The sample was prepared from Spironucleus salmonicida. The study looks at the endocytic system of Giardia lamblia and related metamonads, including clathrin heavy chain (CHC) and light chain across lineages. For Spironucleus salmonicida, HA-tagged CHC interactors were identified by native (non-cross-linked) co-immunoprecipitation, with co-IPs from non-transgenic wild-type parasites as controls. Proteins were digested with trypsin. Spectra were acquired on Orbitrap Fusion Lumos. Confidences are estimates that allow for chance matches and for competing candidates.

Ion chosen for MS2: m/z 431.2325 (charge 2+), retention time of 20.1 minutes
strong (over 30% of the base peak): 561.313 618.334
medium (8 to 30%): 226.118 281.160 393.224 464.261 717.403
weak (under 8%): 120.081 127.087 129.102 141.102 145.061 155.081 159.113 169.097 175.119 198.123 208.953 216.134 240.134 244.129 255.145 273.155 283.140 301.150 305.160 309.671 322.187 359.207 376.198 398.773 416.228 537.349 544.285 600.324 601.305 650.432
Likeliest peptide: GSVGPAAFR
Confidence: firm, 99%
Molecular formula: C38H60N12O11 | Monoisotopic mass: 860.4505 Da | Precursor error: -0.0 ppm | Share of listed intensity explained: 94% | Backbone bonds with an ion: 7 of 8 | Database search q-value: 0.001 | Organism: Spironucleus salmonicida
Annotation:
175.119 y1
322.187 y2
393.224 y3
464.261 y4
561.313 y5
281.160 y5^2
618.334 y6
309.671 y6^2
717.403 y7
359.207 y7^2
145.061 b2
244.129 b3
301.150 b4
305.160 y2-NH3
376.198 y3-NH3
544.285 y5-NH3
601.305 y6-NH3
226.118 b3-H2O
283.140 b4-H2O
216.134 a3
273.155 a4
127.087 internal GP-CO
141.102 internal PA-CO
155.081 internal GP
169.097 internal PA
240.134 internal PAA
120.081 imm. F